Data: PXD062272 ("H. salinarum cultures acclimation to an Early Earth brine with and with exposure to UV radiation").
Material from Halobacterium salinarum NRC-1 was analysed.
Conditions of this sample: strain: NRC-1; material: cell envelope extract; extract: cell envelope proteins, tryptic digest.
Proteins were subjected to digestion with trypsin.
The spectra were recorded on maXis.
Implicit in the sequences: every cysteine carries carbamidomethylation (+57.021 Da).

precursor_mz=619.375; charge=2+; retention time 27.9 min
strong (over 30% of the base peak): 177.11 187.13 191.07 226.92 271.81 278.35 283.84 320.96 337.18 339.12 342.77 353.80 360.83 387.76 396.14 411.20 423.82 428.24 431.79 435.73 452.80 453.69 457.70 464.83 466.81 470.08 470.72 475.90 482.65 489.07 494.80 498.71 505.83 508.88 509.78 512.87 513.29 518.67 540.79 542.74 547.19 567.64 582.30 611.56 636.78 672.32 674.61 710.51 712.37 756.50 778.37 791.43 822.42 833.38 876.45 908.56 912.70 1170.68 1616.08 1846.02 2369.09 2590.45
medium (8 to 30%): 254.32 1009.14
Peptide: not identified
Measured neutral mass: 1236.735 Da